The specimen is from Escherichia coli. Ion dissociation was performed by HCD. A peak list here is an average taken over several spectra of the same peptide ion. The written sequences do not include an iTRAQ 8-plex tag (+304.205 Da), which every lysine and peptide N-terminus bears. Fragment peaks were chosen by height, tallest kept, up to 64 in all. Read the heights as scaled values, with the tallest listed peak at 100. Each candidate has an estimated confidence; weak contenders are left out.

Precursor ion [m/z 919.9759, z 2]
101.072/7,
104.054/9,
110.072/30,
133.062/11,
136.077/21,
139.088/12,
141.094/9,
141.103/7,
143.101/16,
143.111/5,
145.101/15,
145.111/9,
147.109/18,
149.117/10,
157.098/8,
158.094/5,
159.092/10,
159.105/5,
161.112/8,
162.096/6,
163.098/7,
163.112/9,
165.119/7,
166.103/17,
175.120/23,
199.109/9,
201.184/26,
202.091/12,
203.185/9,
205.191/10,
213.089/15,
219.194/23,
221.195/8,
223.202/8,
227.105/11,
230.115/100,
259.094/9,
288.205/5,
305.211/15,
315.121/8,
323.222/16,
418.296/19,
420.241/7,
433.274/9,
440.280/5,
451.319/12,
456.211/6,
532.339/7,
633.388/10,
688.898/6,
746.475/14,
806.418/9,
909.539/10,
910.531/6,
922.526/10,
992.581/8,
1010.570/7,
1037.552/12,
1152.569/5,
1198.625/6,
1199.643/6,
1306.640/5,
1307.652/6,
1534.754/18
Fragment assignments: 104.054: imm M, 136.077: imm Y, 158.094: y1-NH3, 175.120: y1, 305.211: intact tag, 922.526: y8, 1037.552: y9, 1152.569: y10
Top candidate: PMGPN[Deamidated]DYMVIGLAR [0.90]
Theoretical neutral mass: 1837.9373 Da | Intensity explained: 13% | Order taken from the database: P1-P4, Y7-A13